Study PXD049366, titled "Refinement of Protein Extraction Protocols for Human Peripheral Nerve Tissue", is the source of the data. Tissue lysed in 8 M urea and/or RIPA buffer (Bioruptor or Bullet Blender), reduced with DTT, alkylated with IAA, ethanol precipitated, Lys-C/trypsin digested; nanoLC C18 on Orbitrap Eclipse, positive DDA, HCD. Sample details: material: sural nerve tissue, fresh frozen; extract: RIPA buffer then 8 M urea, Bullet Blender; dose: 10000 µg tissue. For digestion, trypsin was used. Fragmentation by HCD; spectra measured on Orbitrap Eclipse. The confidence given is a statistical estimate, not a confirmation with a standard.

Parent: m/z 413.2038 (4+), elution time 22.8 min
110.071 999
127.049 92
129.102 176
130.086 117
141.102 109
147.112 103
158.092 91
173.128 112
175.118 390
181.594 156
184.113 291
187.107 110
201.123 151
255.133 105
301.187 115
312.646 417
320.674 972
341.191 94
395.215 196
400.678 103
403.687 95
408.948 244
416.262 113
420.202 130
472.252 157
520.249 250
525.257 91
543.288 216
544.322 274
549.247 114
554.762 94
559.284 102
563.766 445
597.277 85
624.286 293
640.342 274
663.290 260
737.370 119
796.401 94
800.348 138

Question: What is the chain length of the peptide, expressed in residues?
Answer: Length: 13 residues.

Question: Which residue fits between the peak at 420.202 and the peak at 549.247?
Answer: Subtraction gives 129.045, which matches the residue mass of glutamate (E) (129.043).

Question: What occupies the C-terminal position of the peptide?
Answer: Arginine (R)

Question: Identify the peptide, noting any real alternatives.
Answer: RTHNDIIHNENMR
Probability correct: 99%
Alternative assignments: none

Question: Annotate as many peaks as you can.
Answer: 110.071 = H immonium, 158.092 = y1-NH3, 175.118 = y1, 255.133 = b4++, 312.646 = b5++, 395.215 = b3, 400.678 = y6++, 408.948 = parent-NH3++++, 420.202 = y3, 549.247 = y4, 624.286 = b5, 663.290 = y5, 737.370 = b6, 800.348 = y6

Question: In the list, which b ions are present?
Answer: b3, b4, b5 and b6.

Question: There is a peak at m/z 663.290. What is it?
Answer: You are looking at y5 at m/z 663.290, which corresponds to the last 5 residues (NENMR), charge 1+.

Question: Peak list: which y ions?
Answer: y1, y3, y4, y5 and y6.